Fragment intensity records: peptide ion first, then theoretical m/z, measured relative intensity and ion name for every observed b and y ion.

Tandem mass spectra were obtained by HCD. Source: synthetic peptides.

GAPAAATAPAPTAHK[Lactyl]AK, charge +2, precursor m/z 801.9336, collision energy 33
129.066 1 b2
147.113 1 y1
218.150 1 y2
226.119 10 b3
297.156 14 b4
368.193 18 b5
418.266 5 y3
439.230 11 b6
496.780 3 y9++
532.298 1 y10++
540.278 6 b7
555.325 11 y4
593.304 9 b14++
611.315 4 b8
618.341 1 y12++
626.362 5 y5
653.859 1 y13++
727.410 1 y6
737.904 5 y15++
824.462 26 y7
895.500 6 y8
992.552 100 y9
1063.589 24 y10
1164.637 26 y11
1235.674 18 y12
1306.711 7 y13
1377.749 4 y14
1474.801 1 y15

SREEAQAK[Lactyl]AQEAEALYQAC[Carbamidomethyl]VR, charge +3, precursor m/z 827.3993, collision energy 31
175.119 59 y1
244.140 15 b2
274.187 12 y2
287.135 1 b5++
351.164 3 b6++
455.234 2 y7++
486.741 53 b8++
502.226 20 b4
522.259 31 b9++
573.263 27 b5
586.289 25 b10++
650.810 42 b11++
686.329 17 b12++
701.321 69 b6
719.343 4 y12++
750.850 16 b13++
772.358 54 b7
786.368 22 b14++
796.377 1 y6
842.910 8 b15++
854.920 4 y14++
924.442 1 b16++
972.474 100 b8
989.986 1 y17++
1043.512 60 b9
1104.005 7 b19++
1109.541 2 y9
1171.570 28 b10
1180.578 2 y10
1300.613 12 b11
1371.650 7 b12
1500.693 10 b13
1508.716 1 y13
1571.730 4 b14

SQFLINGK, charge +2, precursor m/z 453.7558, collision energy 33
147.113 22 y1
204.134 34 y2
216.098 96 b2
216.134 1 y4++
318.177 100 y3
363.166 16 b3
431.261 63 y4
544.345 38 y5
691.414 77 y6

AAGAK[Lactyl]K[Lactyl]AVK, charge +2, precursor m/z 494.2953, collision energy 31
143.081 27 b2
147.113 100 y1
200.103 14 b3
246.181 8 y2
271.140 2 b4
317.218 8 y3
359.229 6 y5++
394.747 5 y6++
423.258 33 y7++
458.777 9 y8++
471.256 2 b5
517.334 9 y4
671.372 2 b6
717.451 17 y5
788.488 6 y6
841.478 1 b8
845.509 48 y7
916.546 4 y8

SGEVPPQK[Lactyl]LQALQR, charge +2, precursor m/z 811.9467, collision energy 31
145.061 8 b2
175.119 17 y1
274.103 27 b3
303.178 2 y2
373.172 6 b4
416.262 1 y3
470.225 1 b5
487.299 2 y4
504.772 1 b9++
528.812 2 y8++
577.338 9 y9++
615.357 1 y5
625.864 100 y10++
675.399 1 y11++
728.441 3 y6
768.431 8 y13++
895.452 1 b8
928.557 3 y7
1008.536 2 b9
1056.616 1 y8
1153.669 5 y9
1250.722 29 y10

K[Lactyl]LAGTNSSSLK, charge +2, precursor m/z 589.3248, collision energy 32
147.113 55 y1
260.197 75 y2
272.160 4 b5++
314.207 38 b2
329.182 5 b6++
347.229 8 y3
385.245 25 b3
416.214 2 b8++
434.261 4 y4
442.266 2 b4
521.293 2 y5
635.336 6 y6
736.384 5 y7
793.405 49 y8
864.442 100 y9
977.526 16 y10

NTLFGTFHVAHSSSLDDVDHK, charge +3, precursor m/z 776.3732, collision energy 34
147.113 37 y1
216.098 100 b2
284.172 88 y2
329.182 51 b3
399.199 22 y3
498.267 23 y4
613.294 24 y5
613.309 24 b11++
728.321 10 y6
773.866 12 y14++
847.400 13 y15++
918.447 12 b8
926.435 45 y17++
928.437 8 y8
999.969 42 y18++
1015.469 25 y9
1056.511 16 y19++
1102.501 29 y10
1239.560 34 y11
1310.597 41 y12
1409.666 15 y13

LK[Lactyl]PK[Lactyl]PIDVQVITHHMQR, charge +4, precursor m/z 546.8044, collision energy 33
175.119 23 y1
286.142 8 y4++
303.178 10 y2
306.192 28 b4++
314.207 92 b2
354.672 28 y5++
354.718 36 b5++
405.195 26 y6++
411.260 17 b3
434.218 29 y3
461.737 37 y7++
468.774 2 b7++
511.272 47 y8++
525.280 10 y13+++
571.277 56 y4
575.301 28 y9++
611.376 100 b4
624.337 25 y15+++
624.835 31 y10++
682.349 70 y11++
708.336 42 y5
708.429 13 b5
738.891 12 y12++
787.417 44 y13++
809.384 85 y6
821.513 4 b6
922.468 70 y7
936.540 9 b7
1021.536 34 y8
1035.609 3 b8
1149.595 15 y9
1248.663 2 y10
1363.690 4 y11

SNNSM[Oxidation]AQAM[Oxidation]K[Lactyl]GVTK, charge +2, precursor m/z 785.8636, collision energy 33
147.113 22 y1
202.082 94 b2
248.160 72 y2
404.250 66 y4
604.366 72 y5
751.402 44 y6
822.439 100 y7
950.498 64 y8
1021.535 96 y9
1168.570 18 y10
1255.602 22 y11

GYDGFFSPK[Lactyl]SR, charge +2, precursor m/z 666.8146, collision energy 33
175.119 19 y1
221.092 16 b2
262.151 5 y2
323.680 2 y5++
336.119 11 b3
393.140 2 b4
462.267 3 y3
559.320 45 y4
646.352 62 y5
793.420 100 y6
940.489 18 y7
997.510 38 y8
1112.537 32 y9

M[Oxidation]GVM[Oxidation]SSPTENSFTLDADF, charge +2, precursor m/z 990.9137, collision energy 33
166.086 38 y1
205.064 28 b2
281.113 53 y2
304.133 100 b3
352.150 3 y3
467.177 6 y4
580.261 3 y5
681.309 3 y6
1356.595 3 y12

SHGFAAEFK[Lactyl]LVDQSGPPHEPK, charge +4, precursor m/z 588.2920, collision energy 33
147.113 50 y1
187.108 8 y3++
225.098 44 b2
244.166 100 y2
282.120 23 b3
286.135 8 b6++
352.690 15 y6++
373.208 10 y3
424.717 7 y8++
429.188 25 b4
488.746 13 y9++
500.225 60 b5
510.267 14 y4
546.259 39 y10++
571.262 62 b6
595.794 44 y11++
607.320 33 y5
652.336 35 y12++
700.305 86 b7
704.373 68 y6
735.352 6 b20+++
752.394 17 y13++
761.394 52 y7
825.928 5 y14++
847.373 69 b8
848.426 56 y8
976.485 21 y9
1047.489 21 b9
1091.512 63 y10
1190.580 26 y11
1303.664 11 y12

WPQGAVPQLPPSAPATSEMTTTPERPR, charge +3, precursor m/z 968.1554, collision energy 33
175.119 5 y1
272.172 5 y2
284.139 3 b2
412.198 5 b3
428.273 4 y3
469.219 2 b4
540.257 7 b5
544.779 2 y9++
639.325 12 b6
654.368 3 y5
787.386 5 y14++
866.420 1 y16++
914.947 8 y17++
963.473 52 y18++
977.520 4 b9
1020.015 6 y19++
1084.044 2 y20++
1088.552 2 y9
1132.571 100 y21++
1182.105 11 y22++
1217.594 3 y10
1217.623 3 y23++
1246.134 11 y24++
1310.163 4 y25++
1316.147 2 b25++
1358.690 2 y26++
1573.764 2 y14

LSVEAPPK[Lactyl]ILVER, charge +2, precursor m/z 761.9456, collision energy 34
175.119 7 y1
201.123 8 b2
300.192 2 b3
304.162 3 y2
403.230 2 y3
429.234 3 b4
463.787 7 y7++
500.271 1 b5
512.313 44 y8++
516.314 3 y4
547.832 1 y9++
629.398 2 y5
829.514 2 y6
926.567 15 y7
1007.577 2 b9
1023.620 100 y8
1094.657 23 y9
1223.699 16 y10
1322.768 3 y11
1409.800 1 y12